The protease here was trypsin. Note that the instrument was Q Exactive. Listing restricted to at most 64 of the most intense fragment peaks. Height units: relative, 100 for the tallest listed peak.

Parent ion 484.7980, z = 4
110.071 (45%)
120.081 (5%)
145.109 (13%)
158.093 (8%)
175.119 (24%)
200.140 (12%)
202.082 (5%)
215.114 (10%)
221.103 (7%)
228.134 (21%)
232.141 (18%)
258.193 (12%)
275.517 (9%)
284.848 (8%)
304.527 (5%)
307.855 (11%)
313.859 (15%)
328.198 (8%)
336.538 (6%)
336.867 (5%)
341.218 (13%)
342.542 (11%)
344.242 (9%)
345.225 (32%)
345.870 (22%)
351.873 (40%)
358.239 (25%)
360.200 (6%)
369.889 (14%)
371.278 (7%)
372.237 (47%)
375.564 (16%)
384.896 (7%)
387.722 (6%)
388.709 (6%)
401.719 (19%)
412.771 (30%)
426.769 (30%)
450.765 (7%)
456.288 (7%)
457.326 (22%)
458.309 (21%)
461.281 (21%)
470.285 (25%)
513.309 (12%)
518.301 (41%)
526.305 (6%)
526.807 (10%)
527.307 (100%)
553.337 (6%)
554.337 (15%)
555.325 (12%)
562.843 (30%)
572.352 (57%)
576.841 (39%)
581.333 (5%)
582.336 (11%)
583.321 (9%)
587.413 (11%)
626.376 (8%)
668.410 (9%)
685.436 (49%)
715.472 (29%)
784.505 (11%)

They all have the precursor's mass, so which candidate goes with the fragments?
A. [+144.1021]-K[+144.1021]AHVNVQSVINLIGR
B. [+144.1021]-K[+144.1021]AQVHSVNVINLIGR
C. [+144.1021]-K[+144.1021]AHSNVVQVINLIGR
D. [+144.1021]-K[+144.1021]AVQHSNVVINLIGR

Option D.

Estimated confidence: high, 99%
Assignments:
110.071 → imm(H)
145.109 → tag ion
158.093 → y1-NH3+
175.119 → y1+
200.140 → int VQ-CO
202.082 → int SN
215.114 → y2-NH3+
228.134 → int VQ
232.141 → y2+
284.848 → b5+++
313.859 → b6+++
328.198 → y3-NH3+
341.218 → int INL
345.225 → y3+
351.873 → b7+++
358.239 → b4++
384.896 → b8+++
426.769 → b5++
458.309 → y4+
461.281 → b6-H2O++
470.285 → b6++
518.301 → b7-H2O++
527.307 → b7++
555.325 → y5-NH3+
572.352 → y5+
576.841 → b8++
587.413 → b3+
626.376 → b9++
668.410 → y6-NH3+
685.436 → y6+
715.472 → b4+
784.505 → y7+